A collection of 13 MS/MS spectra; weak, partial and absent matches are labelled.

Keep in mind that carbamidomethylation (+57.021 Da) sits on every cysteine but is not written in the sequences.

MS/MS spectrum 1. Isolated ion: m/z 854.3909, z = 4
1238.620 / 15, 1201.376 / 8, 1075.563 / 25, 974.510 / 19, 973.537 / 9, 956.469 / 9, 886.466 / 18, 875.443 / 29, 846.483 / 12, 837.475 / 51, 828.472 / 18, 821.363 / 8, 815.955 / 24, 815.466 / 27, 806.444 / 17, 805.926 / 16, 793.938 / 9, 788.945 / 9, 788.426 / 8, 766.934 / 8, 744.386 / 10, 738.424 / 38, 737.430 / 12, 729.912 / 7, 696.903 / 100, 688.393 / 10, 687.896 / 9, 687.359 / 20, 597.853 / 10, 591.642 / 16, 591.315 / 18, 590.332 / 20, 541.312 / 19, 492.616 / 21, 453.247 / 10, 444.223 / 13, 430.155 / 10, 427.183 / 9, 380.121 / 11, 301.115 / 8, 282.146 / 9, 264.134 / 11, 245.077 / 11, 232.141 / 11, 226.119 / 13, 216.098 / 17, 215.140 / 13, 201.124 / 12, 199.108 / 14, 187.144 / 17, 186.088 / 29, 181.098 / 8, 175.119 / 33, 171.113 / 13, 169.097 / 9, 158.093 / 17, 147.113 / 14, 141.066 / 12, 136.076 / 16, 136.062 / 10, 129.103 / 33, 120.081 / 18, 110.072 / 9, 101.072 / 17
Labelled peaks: y1 175.119, y7 737.430, y10^2 541.312, y11^2 597.853, y13^2 696.903, y16^2 886.466, y16^3 591.315, b2 186.088, b3 301.115, b4 430.155, b11 1201.376, y13-H2O^2 687.896, y13-NH3^2 688.393, y14-H3PO4^2 738.424, y15-H3PO4^2 788.945, y16-H3PO4^2 837.475, a2 158.093, internal PTT(ph) 380.121, imm(Q) 101.072
Top hit: NADEMGDS(ph)VSDLSQLPTT(ph)PTISTRPGPTPLR selected as M+1, less likely, 35% / NADEMGDSVS(ph)DLSQLPTT(ph)PTISTRPGPTPLR selected as M+1, less likely, 30% / NADEMGDSVSDLS(ph)QLPTT(ph)PTISTRPGPTPLR selected as M+1, less likely, 15%
The doubt is over which residue is modified.

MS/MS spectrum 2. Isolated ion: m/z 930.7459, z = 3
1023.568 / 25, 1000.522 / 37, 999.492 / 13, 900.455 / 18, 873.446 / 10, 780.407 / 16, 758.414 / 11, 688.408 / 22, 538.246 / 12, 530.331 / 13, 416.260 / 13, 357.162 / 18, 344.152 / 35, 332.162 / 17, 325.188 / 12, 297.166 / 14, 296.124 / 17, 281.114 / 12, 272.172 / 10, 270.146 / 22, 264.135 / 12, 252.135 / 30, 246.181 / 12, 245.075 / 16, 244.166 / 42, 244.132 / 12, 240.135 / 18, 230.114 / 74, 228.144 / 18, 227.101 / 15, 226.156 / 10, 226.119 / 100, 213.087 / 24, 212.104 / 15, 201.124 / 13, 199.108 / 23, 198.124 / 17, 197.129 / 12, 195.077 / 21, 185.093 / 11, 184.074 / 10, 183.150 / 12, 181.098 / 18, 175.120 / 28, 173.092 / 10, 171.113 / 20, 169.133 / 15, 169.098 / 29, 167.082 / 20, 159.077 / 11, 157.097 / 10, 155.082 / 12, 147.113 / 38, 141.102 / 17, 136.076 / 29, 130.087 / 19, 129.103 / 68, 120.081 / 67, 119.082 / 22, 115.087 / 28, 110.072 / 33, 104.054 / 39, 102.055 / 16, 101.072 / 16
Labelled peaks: y1 147.113, y2 244.166, y6 688.408, y9 1023.568, b2 230.114, b3 344.152, y1-H2O 129.103, y1-NH3 130.087, y2-H2O 226.156, b2-H2O 212.104, b2-NH3 213.087, internal PAY 332.162, imm(Q) 101.072, imm(E) 102.055, imm(M) 104.054, imm(H) 110.072, imm(Y) 136.076
Top hit: TQNPESPPLDDMAS(ph)AMPTHPAYLPK selected as M+2, less likely, 35% / TQNPES(ph)PPLDDMASAMPTHPAYLPK selected as M+2, less likely, 20% / TQN(deam)PES(ph)PPLDDMASAMPTHPAYLPK selected as M+1, less likely, 20%

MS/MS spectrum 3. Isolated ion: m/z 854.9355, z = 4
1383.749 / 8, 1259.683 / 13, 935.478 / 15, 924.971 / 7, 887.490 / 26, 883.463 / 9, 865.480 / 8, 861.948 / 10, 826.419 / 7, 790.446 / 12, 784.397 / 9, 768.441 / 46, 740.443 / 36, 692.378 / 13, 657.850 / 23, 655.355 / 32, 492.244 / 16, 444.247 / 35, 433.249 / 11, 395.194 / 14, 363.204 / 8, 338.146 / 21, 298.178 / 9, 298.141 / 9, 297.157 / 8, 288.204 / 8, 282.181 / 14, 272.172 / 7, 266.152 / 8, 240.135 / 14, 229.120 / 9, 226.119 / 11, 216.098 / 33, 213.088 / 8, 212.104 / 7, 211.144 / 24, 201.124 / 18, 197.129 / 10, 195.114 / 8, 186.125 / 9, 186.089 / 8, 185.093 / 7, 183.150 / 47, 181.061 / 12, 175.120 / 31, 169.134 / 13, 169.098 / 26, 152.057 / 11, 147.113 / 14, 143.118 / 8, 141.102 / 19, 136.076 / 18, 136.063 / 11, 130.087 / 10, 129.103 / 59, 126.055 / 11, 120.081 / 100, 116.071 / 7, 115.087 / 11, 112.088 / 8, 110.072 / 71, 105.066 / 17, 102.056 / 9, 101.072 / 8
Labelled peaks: y1 147.113, b6 655.355, b7 768.441, b8 865.480, b8^2 433.249, b12 1259.683, y1-H2O 129.103, y1-NH3 130.087, y13-H3PO4 1383.749, y13-H3PO4^2 692.378, y18-H3PO4^2 924.971, a7 740.443, internal PPA 266.152, internal PAE 298.141, internal PIS 298.178, internal PPPA 363.204, internal PPAE 395.194, internal PPPAE 492.244, imm(Q) 101.072, imm(E) 102.056, imm(H) 110.072, imm(R-NH3) 112.088, imm(F) 120.081
Top hit: SRPVSQLPPPAEPISSSGFPS(ph)PATTHAHLNKK selected as M+1, less likely, 35% / SRPVSQLPPPAEPISSSGFPSPATT(ph)HAHLNKK selected as M+1, less likely, 15% / SRPVSQLPPPAEPISSSGFPSPAT(ph)THAHLNKK selected as M+1, less likely, 10%
The doubt is over which residue is modified.

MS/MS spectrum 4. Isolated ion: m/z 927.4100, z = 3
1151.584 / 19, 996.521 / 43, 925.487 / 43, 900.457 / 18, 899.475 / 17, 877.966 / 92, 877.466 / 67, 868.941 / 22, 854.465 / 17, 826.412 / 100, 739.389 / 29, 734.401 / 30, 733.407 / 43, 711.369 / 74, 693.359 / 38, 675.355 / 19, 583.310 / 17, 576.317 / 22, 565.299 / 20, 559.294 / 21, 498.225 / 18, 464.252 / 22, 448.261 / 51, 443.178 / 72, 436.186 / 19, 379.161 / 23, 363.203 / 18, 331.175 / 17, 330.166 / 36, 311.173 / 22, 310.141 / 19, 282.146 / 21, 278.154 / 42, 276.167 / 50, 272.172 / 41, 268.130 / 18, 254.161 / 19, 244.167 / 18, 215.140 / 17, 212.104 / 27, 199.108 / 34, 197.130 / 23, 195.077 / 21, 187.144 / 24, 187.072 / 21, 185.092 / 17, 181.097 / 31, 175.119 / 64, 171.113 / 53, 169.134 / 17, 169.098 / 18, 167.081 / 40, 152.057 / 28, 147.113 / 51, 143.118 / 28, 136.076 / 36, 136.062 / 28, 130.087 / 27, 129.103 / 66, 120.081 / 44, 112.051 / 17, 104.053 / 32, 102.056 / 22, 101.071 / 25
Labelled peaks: y1 147.113, y2 278.154, y4 448.261, y5 576.317, y6 739.389, y7 826.412, y8 925.487, y9 996.521, y1-H2O 129.103, y1-NH3 130.087, y5-NH3 559.294, b6-H3PO4 583.310, b7-H3PO4 711.369, internal SYQ 379.161, internal SYQG 436.186, internal PTED 443.178, imm(Q) 101.071, imm(E) 102.056, imm(M) 104.053, imm(Y) 136.076
Top hit: LS(ph)PTTTQPTEDMTNGEAVSYQGLMK selected as M+1, less likely, 35% / LSPTTTQPTEDMT(ph)NGEAVSYQGLMK selected as M+1, less likely, 20% / LSPTTT(ph)QPTEDMTNGEAVSYQGLMK selected as M+1, less likely, 10% / LSPTT(ph)TQPTEDMTNGEAVSYQGLMK selected as M+1, less likely, 10%
The doubt is over which residue is modified.

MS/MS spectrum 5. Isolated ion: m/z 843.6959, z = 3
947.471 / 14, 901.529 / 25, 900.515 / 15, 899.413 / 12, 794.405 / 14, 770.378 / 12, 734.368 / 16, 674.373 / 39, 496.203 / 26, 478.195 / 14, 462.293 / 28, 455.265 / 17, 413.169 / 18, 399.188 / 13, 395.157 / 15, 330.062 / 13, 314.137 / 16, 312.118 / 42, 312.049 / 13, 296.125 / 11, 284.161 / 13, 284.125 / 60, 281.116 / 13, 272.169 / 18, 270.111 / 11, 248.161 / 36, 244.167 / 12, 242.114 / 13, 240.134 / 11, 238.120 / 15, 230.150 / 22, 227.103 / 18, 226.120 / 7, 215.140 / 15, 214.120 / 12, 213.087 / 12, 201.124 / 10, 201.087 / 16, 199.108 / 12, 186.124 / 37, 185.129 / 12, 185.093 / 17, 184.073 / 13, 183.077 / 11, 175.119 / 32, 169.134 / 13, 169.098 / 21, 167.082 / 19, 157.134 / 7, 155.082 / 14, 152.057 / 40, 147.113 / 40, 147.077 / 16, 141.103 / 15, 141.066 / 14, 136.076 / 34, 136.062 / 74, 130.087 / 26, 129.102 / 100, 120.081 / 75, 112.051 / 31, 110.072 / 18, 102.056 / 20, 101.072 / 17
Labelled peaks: y1 147.113, y2 248.161, y4 462.293, y6 674.373, b8^2 478.195, y1-H2O 129.102, y1-NH3 130.087, y2-H2O 230.150, b2-H3PO4 141.066, b3-H3PO4 270.111, imm(Q) 101.072, imm(E) 102.056, imm(Y) 136.076
Top hit: AS(ph)ETTKQEIDYS(ph)LNNPDTLTK selected as M+1, about even, 40% / ASETT(ph)KQEIDYS(ph)LNNPDTLTK selected as M+1, less likely, 10% / ASET(ph)TKQEIDYS(ph)LNNPDTLTK selected as M+1, less likely, 10% / AS(ph)ETTKQEIDY(ph)SLNNPDTLTK selected as M+1, less likely, 5%
The doubt is over which residue is modified.

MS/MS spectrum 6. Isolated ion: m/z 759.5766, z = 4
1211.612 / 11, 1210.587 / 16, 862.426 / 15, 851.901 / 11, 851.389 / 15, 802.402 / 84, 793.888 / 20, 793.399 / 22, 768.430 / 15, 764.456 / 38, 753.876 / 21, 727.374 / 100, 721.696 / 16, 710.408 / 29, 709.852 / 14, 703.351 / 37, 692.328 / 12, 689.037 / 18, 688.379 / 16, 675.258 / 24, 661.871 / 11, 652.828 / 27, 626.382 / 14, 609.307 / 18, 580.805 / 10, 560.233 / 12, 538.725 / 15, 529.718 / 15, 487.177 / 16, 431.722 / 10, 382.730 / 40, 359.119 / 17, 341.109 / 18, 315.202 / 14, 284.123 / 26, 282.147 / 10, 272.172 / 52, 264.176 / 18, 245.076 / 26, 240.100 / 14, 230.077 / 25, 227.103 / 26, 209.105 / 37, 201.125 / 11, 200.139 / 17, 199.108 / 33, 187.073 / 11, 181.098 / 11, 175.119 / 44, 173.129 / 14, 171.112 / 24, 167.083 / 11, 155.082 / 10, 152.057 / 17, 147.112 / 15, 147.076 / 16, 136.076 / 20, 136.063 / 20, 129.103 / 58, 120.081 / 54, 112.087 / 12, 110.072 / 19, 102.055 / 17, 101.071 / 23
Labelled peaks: y1 175.119, y2 272.172, y16^2 851.389, b3 230.077, b4 359.119, b5 487.177, y11-H3PO4^2 580.805, y12-H3PO4^2 609.307, y13-H3PO4^2 652.828, y14-H3PO4^2 703.351, y15-H3PO4^2 753.876, y16-H3PO4^2 802.402, b4-H2O 341.109, internal PEG 284.123, internal PEGFE 560.233, internal PEGFED 675.258, imm(Q) 101.071, imm(E) 102.055, imm(H) 110.072, imm(R-NH3) 112.087, imm(F) 120.081
Top hit: GGDEQPEGFEDATPTTSGPSSGHS(ph)PTRPR selected as M+1, about even, 45% / GGDEQPEGFEDATPTTSGPS(ph)SGHSPTRPR selected as M+1, less likely, 25% / GGDEQPEGFEDATPTTSGPSS(ph)GHSPTRPR selected as M+1, less likely, 15%
The doubt is over which residue is modified.

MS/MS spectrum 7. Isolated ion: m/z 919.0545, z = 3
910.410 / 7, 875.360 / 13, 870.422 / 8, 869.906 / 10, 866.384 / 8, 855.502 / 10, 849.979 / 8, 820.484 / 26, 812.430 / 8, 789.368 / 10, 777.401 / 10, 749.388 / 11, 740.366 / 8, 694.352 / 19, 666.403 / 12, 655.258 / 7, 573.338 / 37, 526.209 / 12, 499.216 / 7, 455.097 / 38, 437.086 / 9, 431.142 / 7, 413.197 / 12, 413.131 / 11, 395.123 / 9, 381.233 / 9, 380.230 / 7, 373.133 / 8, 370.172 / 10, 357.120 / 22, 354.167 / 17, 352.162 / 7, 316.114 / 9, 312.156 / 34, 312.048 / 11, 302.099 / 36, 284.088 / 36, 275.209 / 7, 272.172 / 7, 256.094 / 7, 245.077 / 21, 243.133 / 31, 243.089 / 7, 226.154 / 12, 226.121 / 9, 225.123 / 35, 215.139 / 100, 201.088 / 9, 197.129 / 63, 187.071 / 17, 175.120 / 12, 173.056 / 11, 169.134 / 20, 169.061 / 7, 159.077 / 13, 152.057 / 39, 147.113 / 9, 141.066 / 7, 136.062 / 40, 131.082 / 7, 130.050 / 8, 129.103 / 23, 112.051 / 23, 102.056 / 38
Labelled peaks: y1 147.113, y2 275.209, y5 573.338, b2 243.133, y1-H2O 129.103, y8-H3PO4 910.410, b2-H2O 225.123, b3-H2O 354.167, b5-H2O 526.209, b6-H2O 655.258, a1 102.056, a2 215.139, internal EGD-H2O 284.088, internal EGD 302.099, internal PVD 312.156, internal DEA 316.114, internal GDEA 373.133, internal EGDE 431.142
Top hit: ELEGDEAGTGTPVDTSSVT(ph)SS(ph)PSNKK selected as M+2, less likely, 15% / ELEGDEAGTGTPVDTSSVTS(ph)S(ph)PSNKK selected as M+2, less likely, 15% / ELEGDEAGTGTPVDTSS(ph)VTSS(ph)PSNKK selected as M+2, less likely, 5%
The doubt is over which residue is modified.

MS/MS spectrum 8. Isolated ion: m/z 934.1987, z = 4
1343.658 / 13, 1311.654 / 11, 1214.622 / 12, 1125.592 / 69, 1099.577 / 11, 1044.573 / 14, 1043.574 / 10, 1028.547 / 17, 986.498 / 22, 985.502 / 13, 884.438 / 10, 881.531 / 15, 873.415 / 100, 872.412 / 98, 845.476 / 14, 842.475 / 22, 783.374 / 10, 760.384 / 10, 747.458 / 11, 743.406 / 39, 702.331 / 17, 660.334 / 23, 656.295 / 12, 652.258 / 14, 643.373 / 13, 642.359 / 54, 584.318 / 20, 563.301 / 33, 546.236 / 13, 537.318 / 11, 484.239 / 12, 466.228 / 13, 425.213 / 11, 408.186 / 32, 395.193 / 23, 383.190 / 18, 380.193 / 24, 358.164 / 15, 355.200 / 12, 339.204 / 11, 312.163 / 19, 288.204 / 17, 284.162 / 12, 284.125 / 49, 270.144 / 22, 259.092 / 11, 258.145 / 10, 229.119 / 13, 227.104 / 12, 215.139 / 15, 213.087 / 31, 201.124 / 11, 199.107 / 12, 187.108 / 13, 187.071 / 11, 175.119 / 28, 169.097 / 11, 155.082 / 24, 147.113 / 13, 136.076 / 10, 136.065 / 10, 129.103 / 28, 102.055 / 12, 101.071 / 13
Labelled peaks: y1 175.119, y2 288.204, y5 642.359, y6 743.406, y7 842.475, y9 1028.547, y10 1125.592, y10^2 563.301, y12 1311.654, b5 546.236, b7 760.384, b3-H2O 270.144, internal PEG 284.125, internal VEE 358.164, internal PGEVT 484.239, imm(Q) 101.071, imm(E) 102.055
Top hit: STVEEITPEGTTST(ph)PTIAPDVTLGEPGEVTPEQLR selected as M+2, less likely, 30% / STVEEIT(ph)PEGTTSTPTIAPDVTLGEPGEVTPEQLR selected as M+2, less likely, 15% / STVEEITPEGTTS(ph)TPTIAPDVTLGEPGEVTPEQLR selected as M+2, less likely, 15% / STVEEITPEGT(ph)TSTPTIAPDVTLGEPGEVTPEQLR selected as M+2, less likely, 10%
The doubt is over which residue is modified.

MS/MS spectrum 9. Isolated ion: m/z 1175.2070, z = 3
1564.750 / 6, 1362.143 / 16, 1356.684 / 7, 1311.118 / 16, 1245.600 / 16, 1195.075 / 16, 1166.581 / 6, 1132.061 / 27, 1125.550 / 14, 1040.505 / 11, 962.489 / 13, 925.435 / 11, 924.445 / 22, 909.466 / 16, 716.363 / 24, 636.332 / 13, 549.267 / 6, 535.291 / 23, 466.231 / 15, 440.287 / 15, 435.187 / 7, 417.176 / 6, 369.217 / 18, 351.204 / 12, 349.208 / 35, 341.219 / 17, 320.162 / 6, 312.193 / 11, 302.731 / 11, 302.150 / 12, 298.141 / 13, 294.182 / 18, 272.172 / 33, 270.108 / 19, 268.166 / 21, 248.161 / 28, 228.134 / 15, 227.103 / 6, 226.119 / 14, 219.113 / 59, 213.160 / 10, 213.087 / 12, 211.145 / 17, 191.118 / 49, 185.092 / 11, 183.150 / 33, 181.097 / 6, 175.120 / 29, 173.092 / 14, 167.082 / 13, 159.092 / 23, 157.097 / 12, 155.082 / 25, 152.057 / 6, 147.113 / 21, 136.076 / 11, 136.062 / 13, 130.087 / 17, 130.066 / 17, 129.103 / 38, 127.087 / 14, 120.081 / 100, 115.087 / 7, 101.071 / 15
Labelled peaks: y1 147.113, y2 248.161, y3 349.208, y4 535.291, y5 636.332, y8 924.445, y14 1564.750, y16^2 909.466, y21^2 1132.061, b2 219.113, b3 320.162, b4 435.187, y1-H2O 129.103, y1-NH3 130.087, y22-H3PO4^2 1166.581, y23-H3PO4^2 1195.075, y24-H3PO4^2 1245.600, y25-H3PO4^2 1311.118, b3-H2O 302.150, b4-H2O 417.176, a2 191.118, internal GP-CO 127.087, internal GP 155.082, internal PS-CO 157.097, internal PS-H2O 167.082, internal AT 173.092, internal PL-CO 183.150, internal PS 185.092, internal PL 211.145, internal GPL 268.166, internal DGP 270.108, internal PLT-H2O 294.182, internal PLT 312.193, internal GPLT 369.217, imm(F) 120.081, imm(W) 159.092
Top hit: FATDGPLTMTGS(ph)PSSSSPRPPLFADNSSTWTTK selected as M+2, highly likely, 85% / FATDGPLTMTGSPSSSS(ph)PRPPLFADNSSTWTTK selected as M+2, less likely, 5%
The doubt is over which residue is modified.
Modifications: phosphorylation on S12

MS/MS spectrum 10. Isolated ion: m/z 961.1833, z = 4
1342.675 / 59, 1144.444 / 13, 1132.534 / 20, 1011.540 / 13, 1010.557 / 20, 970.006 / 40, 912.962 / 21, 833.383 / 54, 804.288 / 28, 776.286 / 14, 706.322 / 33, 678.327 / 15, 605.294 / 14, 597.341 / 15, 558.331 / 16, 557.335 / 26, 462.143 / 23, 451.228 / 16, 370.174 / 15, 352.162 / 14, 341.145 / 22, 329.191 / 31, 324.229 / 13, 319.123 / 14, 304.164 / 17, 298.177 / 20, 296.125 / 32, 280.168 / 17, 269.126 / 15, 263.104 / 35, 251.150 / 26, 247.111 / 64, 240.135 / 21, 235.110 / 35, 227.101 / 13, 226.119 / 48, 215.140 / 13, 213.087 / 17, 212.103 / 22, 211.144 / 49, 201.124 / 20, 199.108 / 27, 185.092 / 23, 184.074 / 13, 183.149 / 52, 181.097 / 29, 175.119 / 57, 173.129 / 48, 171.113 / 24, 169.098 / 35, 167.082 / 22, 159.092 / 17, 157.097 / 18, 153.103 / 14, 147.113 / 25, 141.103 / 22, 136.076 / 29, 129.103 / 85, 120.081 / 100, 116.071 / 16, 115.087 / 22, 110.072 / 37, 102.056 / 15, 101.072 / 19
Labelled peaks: y1 175.119, y2 304.164, y5 605.294, y7 833.383, y10 1132.534, y12 1342.675, y18^2 970.006, b7 804.288, b10 1144.444, y17-NH3^2 912.962, b7-H3PO4 706.322, internal PNG 269.126, internal PTV-H2O 280.168, internal PTV 298.177, internal PQD 341.145, internal PNGT 370.174, internal CWD 462.143, internal PNGTVK 597.341, imm(Q) 101.072, imm(E) 102.056, imm(H) 110.072, imm(W) 159.092
Top hit: TSDS(ph)PHVPQDPTVCWDPNGTVKPIGLEPMTAEER selected as M+1, about even, 60% / TS(ph)DSPHVPQDPTVCWDPNGTVKPIGLEPMTAEER selected as M+1, less likely, 15% / TSDS(ph)PHVPQDPTVCWDPN(deam)GTVKPIGLEPMTAEER, less likely, 5%

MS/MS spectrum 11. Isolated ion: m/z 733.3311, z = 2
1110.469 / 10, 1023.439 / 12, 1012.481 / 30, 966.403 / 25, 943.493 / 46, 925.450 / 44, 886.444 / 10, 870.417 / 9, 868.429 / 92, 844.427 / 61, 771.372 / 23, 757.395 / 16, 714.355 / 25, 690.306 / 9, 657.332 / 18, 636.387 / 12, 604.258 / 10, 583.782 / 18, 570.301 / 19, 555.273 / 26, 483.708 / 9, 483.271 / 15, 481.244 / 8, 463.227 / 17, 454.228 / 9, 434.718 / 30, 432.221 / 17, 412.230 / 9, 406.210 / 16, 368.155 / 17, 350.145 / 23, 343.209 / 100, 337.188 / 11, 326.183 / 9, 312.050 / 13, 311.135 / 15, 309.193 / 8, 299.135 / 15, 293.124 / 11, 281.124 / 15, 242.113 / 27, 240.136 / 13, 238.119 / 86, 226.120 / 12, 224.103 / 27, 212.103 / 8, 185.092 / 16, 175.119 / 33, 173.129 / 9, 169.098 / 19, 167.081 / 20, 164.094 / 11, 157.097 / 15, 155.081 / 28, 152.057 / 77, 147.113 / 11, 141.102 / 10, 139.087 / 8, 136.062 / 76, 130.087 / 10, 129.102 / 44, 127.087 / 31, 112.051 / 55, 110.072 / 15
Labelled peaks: y1 175.119, y3 343.209, y10 966.403, y10^2 483.708, y12 1110.469, y13^2 604.258, y3-NH3 326.183, y4-H3PO4 412.230, y5-H3PO4 483.271, y6-H3PO4 570.301, y7-H3PO4 657.332, y8-H3PO4 714.355, y9-H3PO4 771.372, y10-H3PO4 868.429, y10-H3PO4^2 434.718, y11-H3PO4 925.450, y11-H3PO4^2 463.227, y12-H3PO4 1012.481, y13-H3PO4^2 555.273, y14-H3PO4^2 583.782, b3-H2O 240.136, b4-H2O 337.188, b6-H2O 481.244, a2 173.129, internal GPG 212.103, internal SGP-H2O 224.103, internal SGP 242.113, internal GPSG 299.135
Top hit: LSGPSGPGGSSAS(ph)PAR selected as M+1, almost certain, 98%
Modifications: phosphorylation on S13

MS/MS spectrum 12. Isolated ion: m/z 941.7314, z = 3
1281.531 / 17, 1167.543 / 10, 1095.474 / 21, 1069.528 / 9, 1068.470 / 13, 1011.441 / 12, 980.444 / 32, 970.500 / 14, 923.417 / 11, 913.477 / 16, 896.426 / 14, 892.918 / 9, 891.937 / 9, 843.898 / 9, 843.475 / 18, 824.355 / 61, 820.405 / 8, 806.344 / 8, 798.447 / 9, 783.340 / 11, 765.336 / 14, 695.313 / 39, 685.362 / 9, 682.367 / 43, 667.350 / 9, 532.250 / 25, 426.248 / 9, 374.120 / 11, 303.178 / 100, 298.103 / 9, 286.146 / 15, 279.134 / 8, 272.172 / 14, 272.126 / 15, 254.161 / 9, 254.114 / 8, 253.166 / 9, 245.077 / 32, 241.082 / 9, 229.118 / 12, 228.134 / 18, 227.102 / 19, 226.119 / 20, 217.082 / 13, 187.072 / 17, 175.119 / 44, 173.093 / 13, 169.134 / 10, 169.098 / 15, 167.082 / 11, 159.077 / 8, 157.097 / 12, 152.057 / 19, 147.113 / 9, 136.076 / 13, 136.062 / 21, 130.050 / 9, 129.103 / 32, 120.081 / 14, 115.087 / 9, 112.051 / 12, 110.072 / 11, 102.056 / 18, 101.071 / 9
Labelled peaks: y1 175.119, y2 303.178, y4 532.250, y5 695.313, y6 824.355, y7 923.417, y8 980.444, y9 1095.474, y11 1281.531, b7 783.340, b8 896.426, b9 1011.441, b10 1068.470, b11 1167.543, y6-H2O 806.344, b2-NH3 253.166, b4-H3PO4 426.248, b7-H3PO4 685.362, b7-H2O 765.336, b8-H3PO4 798.447, b9-H3PO4 913.477, b10-H3PO4 970.500, internal GV-CO 129.103, internal GV 157.097, internal SA 159.077, internal EG 187.072, internal DE-CO 217.082, internal LD 229.118, internal DE 245.077, internal DGV 272.126, internal DEE 374.120, imm(Q) 101.071, imm(E) 102.056, imm(Y) 136.076
Top hit: LRSS(ph)TSALDGVDEEGEDGVEYNDQR selected as M+2, less likely, 35% / LRS(ph)STSALDGVDEEGEDGVEYNDQR selected as M+2, less likely, 30% / LRSST(ph)SALDGVDEEGEDGVEYNDQR selected as M+2, less likely, 20% / LRSSTS(ph)ALDGVDEEGEDGVEYNDQR selected as M+2, less likely, 15%
The doubt is over which residue is modified.

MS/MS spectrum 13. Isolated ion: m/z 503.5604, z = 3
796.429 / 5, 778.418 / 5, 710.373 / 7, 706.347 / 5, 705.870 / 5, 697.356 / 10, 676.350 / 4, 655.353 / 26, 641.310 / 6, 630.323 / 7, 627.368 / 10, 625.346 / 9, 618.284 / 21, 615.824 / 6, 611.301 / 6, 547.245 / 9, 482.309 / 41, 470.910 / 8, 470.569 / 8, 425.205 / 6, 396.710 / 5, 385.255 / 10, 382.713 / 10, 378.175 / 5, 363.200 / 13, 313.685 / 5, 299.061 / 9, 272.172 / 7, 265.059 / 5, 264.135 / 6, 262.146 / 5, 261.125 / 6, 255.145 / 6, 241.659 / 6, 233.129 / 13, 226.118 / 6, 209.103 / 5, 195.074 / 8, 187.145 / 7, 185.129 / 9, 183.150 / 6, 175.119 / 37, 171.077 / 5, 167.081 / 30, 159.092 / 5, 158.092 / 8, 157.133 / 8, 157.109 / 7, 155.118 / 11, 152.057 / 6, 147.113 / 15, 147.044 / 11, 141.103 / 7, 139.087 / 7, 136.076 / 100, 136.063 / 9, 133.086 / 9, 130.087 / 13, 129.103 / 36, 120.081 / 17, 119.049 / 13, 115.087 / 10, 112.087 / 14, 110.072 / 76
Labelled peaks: y1 175.119, y3 363.200, b7 655.353, b8^2 396.710, y1-H2O 157.109, y1-NH3 158.092, y5-H3PO4 547.245, y6-H3PO4 618.284, y7-H3PO4^2 378.175, p-H3PO4^3 470.569, imm(H) 110.072, imm(R-NH3) 112.087
Top hit: RPGSLSGHAS(ph)DTSR selected as M+1, more likely than not, 80%

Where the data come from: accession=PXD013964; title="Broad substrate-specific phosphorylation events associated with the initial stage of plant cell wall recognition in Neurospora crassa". Taxon: Neurospora crassa. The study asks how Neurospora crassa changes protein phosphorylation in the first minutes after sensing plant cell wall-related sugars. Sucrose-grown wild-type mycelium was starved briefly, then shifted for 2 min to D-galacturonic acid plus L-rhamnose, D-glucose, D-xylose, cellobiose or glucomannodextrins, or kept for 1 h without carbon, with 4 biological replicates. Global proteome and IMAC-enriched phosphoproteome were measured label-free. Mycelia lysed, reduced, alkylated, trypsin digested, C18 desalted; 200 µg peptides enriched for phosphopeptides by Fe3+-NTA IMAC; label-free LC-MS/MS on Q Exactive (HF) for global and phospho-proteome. Enzyme: trypsin.